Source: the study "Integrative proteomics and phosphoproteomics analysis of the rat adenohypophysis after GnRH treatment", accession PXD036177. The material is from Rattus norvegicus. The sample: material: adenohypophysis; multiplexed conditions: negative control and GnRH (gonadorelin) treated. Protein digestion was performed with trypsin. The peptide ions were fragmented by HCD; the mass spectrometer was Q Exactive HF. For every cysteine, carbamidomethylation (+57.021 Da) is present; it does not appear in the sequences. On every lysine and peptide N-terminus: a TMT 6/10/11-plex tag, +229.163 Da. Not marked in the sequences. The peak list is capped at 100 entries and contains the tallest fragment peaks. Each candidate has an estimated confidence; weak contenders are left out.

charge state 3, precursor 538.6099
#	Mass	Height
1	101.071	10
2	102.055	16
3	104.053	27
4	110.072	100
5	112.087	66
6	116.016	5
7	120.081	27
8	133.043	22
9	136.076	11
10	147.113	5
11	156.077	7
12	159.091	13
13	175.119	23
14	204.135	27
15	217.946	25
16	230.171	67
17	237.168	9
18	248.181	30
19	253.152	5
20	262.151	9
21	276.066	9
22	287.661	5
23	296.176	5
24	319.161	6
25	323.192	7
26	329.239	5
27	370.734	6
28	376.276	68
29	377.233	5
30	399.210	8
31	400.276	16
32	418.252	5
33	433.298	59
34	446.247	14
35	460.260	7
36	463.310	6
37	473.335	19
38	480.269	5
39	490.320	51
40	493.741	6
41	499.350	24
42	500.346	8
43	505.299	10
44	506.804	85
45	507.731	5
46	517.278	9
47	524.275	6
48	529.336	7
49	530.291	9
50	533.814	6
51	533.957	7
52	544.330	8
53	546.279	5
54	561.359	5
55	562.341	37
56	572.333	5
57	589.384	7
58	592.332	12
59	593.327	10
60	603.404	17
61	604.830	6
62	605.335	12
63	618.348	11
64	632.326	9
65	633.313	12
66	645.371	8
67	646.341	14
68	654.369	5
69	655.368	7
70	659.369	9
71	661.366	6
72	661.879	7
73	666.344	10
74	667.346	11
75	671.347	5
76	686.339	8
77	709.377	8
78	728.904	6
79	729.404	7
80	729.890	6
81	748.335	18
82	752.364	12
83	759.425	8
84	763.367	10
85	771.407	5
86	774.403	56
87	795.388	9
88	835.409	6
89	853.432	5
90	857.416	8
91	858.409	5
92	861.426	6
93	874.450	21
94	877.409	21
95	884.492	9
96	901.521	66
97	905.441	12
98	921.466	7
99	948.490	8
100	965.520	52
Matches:
1) VAVCDMM(ox)EGK (99%)
Mods: oxidation on M7
Mass error: +3.1 ppm
Share of listed intensity explained: 27%
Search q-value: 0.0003
Taxon: Rattus norvegicus
Observed mass: 1612.808 Da
Order taken from the database: C4-D5
Labelled peaks: imm. E 102.055 | imm. M 104.053 | imm. C(cam) 133.043 | intact tag 230.171 | b1 329.239 | y1 376.276 | b2 400.276 | y2 433.298 | b3 499.350 | precursor-CH4SO(3+) 517.278 | y3-H2O 544.330 | y3 562.341 | y4 709.377 | b5 774.403 | b6 905.441